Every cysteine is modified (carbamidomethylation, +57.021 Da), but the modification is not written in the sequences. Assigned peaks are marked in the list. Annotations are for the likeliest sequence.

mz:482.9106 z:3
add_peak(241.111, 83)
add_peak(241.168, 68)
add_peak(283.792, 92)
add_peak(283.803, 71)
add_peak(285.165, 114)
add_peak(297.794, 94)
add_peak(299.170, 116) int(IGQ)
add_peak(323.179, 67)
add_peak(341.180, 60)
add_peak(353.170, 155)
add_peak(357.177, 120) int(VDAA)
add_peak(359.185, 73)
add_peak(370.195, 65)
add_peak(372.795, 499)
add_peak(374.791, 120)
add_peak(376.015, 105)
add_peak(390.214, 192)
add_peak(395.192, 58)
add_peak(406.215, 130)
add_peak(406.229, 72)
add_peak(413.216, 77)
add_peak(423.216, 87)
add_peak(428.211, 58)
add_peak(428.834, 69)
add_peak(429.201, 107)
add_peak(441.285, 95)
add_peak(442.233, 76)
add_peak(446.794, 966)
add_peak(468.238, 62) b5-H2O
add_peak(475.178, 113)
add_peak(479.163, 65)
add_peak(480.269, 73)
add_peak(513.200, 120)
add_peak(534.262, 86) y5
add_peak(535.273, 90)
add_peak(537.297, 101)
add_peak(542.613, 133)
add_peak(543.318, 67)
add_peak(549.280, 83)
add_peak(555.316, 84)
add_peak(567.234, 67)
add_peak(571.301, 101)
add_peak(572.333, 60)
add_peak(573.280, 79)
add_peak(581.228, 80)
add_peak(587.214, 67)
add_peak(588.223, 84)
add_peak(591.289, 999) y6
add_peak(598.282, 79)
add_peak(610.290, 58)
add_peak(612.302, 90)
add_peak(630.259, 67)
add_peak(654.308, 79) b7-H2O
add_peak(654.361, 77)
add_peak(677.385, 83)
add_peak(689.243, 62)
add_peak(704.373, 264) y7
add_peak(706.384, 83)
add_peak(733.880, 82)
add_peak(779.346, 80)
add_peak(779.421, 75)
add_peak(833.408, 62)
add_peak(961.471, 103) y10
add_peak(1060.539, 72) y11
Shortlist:
1. GDTLVDAAIGQMGAK - fairly high
Modifications: none | Theoretical neutral mass: 1445.7184 Da | Precursor error: -5.8 ppm | Explained intensity: 24% | Cleavages seen: 5 of 14 | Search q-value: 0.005 | From protein: ATP synthase subunit b (atpF, Q9AB66) | Position in protein: 153-167 | Neutral mass: 1445.710 Da | Order not shown by the fragments: G1-L4, D6-A8, Q11-K15

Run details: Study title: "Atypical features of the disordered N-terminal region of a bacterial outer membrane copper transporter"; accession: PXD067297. Organism(s): Caulobacter vibrioides NA1000. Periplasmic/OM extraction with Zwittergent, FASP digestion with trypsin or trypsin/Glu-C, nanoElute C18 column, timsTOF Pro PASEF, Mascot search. The sample: strain: NA1000; medium: PYE. The peptides result from digestion with trypsin. The mass spectrometer used for acquisition was timsTOF Pro.